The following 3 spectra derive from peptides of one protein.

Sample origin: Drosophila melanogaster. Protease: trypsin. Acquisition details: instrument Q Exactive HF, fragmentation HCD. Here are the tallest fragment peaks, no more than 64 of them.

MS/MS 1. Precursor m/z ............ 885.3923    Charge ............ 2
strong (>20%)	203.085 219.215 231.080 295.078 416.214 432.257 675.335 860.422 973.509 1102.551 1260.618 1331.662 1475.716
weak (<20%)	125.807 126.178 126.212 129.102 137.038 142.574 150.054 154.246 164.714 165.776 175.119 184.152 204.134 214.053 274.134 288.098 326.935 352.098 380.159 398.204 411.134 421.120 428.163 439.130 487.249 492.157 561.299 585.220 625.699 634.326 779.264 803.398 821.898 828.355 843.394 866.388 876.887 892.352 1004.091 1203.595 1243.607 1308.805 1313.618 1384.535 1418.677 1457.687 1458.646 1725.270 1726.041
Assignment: M(ox)M(ox)GSAGTEIGQNEGSLR
Confidence in the match: 0.99
Peak assignments: 175.119 = y1, 432.257 = y4, 561.299 = y5, 675.335 = y6, 803.398 = y7, 860.422 = y8, 973.509 = y9, 487.249 = y9++, 1102.551 = y10, 1203.595 = y11, 1260.618 = y12, 1331.662 = y13, 1418.677 = y14, 1475.716 = y15, 295.078 = b2, 352.098 = b3, 439.130 = b4, 843.394 = y8-NH3, 1243.607 = y12-NH3, 1457.687 = y15-H2O, 231.080 = b2-CH4SO, 288.098 = b3-CH4SO, 421.120 = b4-H2O, 492.157 = b5-H2O, 779.264 = b8-H2O, 892.352 = b9-H2O, 411.134 = a4, 876.887 = precursor-NH3++

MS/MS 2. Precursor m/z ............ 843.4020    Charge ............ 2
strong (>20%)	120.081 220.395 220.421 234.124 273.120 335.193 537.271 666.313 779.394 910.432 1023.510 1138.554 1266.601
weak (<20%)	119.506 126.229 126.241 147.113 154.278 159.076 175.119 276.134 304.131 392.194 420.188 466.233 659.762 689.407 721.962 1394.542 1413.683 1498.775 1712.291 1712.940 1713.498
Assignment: ASNFQDLMLEAMSTK
Confidence in the match: 0.99
Peak assignments: 147.113 = y1, 335.193 = y3, 466.233 = y4, 537.271 = y5, 666.313 = y6, 779.394 = y7, 910.432 = y8, 1023.510 = y9, 1138.554 = y10, 1266.601 = y11, 1413.683 = y12, 159.076 = b2, 273.120 = b3, 420.188 = b4, 392.194 = a4, 276.134 = int FQ, 120.081 = imm F

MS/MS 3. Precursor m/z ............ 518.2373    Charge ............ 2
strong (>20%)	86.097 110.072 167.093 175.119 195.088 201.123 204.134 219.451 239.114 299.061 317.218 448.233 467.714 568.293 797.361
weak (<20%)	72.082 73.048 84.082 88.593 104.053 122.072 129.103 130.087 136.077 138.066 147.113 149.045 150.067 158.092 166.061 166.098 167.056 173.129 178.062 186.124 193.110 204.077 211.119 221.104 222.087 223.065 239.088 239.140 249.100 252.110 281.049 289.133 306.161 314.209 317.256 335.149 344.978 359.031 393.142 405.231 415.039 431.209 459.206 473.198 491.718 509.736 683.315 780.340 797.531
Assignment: THNDYVMR
Confidence in the match: 0.99
Peak assignments: 175.119 = y1, 306.161 = y2, 405.231 = y3, 568.293 = y4, 683.315 = y5, 797.361 = y6, 467.714 = y7++, 239.114 = b2, 158.092 = y1-NH3, 289.133 = y2-NH3, 780.340 = y6-NH3, 459.206 = y7-NH3++, 221.104 = b2-H2O, 335.149 = b3-H2O, 211.119 = a2, 252.110 = int HN, 393.142 = int NDY, 72.082 = imm V, 104.053 = imm M, 110.072 = imm H, 136.077 = imm Y

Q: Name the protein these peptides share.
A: SAM50-like protein CG7639 (CG7639, Q9V784).

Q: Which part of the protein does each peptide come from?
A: THNDYVMR (36-43), ASNFQDLMLEAMSTK (51-65), MMGSAGTEIGQNEGSLR (106-122).

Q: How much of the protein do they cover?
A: 40 of 443 residues covered (9%).